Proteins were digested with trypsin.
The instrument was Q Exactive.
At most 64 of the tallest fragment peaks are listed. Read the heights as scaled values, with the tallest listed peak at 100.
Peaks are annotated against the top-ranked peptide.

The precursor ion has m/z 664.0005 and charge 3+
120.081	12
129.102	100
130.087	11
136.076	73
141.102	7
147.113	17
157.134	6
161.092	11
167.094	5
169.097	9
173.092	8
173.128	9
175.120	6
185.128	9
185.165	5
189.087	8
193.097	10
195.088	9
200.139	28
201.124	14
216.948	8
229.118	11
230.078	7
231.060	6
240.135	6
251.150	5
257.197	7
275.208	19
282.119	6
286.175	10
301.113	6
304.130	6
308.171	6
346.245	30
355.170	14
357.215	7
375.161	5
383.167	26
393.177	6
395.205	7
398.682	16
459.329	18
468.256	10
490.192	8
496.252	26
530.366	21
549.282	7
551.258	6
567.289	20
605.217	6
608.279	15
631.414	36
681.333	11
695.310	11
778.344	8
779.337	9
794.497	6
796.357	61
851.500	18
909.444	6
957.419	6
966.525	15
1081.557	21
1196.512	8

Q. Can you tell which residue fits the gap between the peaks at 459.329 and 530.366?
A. The spacing comes out at 71.037. That corresponds to alanine (A), residue mass 71.037.

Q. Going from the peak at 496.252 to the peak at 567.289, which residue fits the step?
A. The distance between the peaks is 71.037, which fits the residue mass of alanine (A), 71.037.

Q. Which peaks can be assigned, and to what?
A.
m/z 147.113: y1
m/z 275.208: y2
m/z 346.245: y3
m/z 459.329: y4
m/z 530.366: y5
m/z 631.414: y6
m/z 851.500: y8
m/z 966.525: y9
m/z 1081.557: y10
m/z 189.087: b2
m/z 383.167: b4
m/z 496.252: b5
m/z 567.289: b6
m/z 681.333: b7
m/z 796.357: b8
m/z 398.682: b8++
m/z 909.444: b9
m/z 1196.512: b12
m/z 129.102: y1-H2O
m/z 130.087: y1-NH3
m/z 257.197: y2-H2O
m/z 549.282: b6-H2O
m/z 778.344: b8-H2O
m/z 779.337: b8-NH3
m/z 161.092: a2
m/z 355.170: a4
m/z 468.256: a5
m/z 157.134: int(LA-CO)
m/z 167.094: int(GH-CO)
m/z 173.092: int(TA)
m/z 185.128: int(LA)
m/z 195.088: int(GH)
m/z 200.139: int(AK)
m/z 201.124: int(DL-CO)
m/z 229.118: int(DL)
m/z 230.078: int(ND)
m/z 231.060: int(DD)
m/z 251.150: int(HL)
m/z 282.119: int(SGH)
m/z 286.175: int(TAI)
m/z 301.113: int(AND)
m/z 308.171: int(GHL)
m/z 357.215: int(TAIA)
m/z 393.177: int(GYTA)
m/z 395.205: int(SGHL)
m/z 136.076: Imm-Y

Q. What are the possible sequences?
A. TSGHLANDLDDGYTAIAKK
Reliability: 99%
Could also be: none in contention